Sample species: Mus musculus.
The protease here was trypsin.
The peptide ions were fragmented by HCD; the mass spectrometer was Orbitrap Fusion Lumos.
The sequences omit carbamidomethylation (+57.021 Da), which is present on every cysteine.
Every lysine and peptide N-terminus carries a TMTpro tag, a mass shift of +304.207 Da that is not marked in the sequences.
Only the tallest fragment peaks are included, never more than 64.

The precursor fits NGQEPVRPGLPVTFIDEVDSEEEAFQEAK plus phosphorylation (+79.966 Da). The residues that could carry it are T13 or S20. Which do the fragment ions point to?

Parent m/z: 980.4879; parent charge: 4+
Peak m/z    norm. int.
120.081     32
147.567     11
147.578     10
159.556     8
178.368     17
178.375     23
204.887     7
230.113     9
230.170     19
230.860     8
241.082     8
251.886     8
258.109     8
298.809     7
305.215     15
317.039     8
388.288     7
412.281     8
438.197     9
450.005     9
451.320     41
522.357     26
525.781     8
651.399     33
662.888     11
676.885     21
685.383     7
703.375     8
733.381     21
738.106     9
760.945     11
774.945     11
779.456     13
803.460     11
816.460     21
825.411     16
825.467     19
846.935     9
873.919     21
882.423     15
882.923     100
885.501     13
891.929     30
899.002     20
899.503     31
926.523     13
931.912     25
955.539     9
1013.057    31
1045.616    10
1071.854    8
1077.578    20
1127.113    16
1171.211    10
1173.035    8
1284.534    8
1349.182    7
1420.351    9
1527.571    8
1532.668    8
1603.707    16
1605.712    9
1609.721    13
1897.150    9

Site: S20. Peptide: NGQEPVRPGLPVTFIDEVDS(+79.97)EEEAFQEAK. Ion evidence (b14++ at 899.002, b16++ at 1013.057 and b17++ at 1077.578) fits S20, not T13.

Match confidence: 99%
Peak assignments:
* 451.320 = y1
* 651.399 = y3
* 120.081 = imm. F
* 1013.057 = b16++
* 899.503 = b14++ isotope
* 522.357 = y2
* 816.460 = b13-H2O++
* 733.381 = b4
* 676.885 = b10++
* 899.002 = b14++
* 1077.578 = b17++
* 825.467 = b13++
* 1127.113 = b18++
* 305.215 = tag ion
* 779.456 = y4
* 926.523 = y5
* 774.945 = b12++
* 955.539 = b15++